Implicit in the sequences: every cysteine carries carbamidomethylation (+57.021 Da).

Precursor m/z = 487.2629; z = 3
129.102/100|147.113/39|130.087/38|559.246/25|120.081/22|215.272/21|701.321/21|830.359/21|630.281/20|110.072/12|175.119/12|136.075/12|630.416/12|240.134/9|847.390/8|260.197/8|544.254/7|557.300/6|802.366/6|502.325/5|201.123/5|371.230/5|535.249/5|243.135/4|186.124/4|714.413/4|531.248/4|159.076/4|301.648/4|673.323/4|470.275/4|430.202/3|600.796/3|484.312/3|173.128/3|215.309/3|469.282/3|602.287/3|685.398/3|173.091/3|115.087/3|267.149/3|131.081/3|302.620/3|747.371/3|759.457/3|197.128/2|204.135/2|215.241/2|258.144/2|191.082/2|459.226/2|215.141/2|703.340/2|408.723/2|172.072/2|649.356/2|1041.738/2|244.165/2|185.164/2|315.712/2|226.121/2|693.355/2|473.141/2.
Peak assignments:
y1 147.113
y2 260.197
y4 502.325
y5 630.416
y5²⁺ 315.712
y6 759.457
b2 159.076
b4 430.202
b5 559.246
b6 630.281
b7 701.321
b8 830.359
b10²⁺ 544.254
b11²⁺ 600.796
y1-H2O 129.102
y1-NH3 130.087
y4-H2O 484.312
y6-H2O²⁺ 371.230
b10-H2O²⁺ 535.249
a2 131.081
a5 531.248
a6 602.287
a7 673.323
a8 802.366
int(EI-CO) 215.141
int(EK-H2O) 240.134
int(EI) 243.135
int(EK) 258.144
Proposed sequence: ASRDEAAEKEILK
Confidence: 99%
Next best: none found
Modified residues: none
Formula: C61H106N18O23
Monoisotopic mass: 1458.7678 Da
Precursor error: -0.7 ppm
Bond coverage: 10 of 12
Protein's organism: Brachypodium distachyon
Observed mass: 1458.767 Da

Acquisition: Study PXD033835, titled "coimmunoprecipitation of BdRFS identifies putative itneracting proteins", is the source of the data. The material is from Brachypodium distachyon. The sample: material: leaf; health: healthy; extract: co-immunoprecipitation eluate, in-gel trypsin digest. The proteins underwent trypsin digestion. Instrument: Q Exactive HF. Peaks come from MaxQuant's processed lists, in which most multiply charged fragments are given as 1+.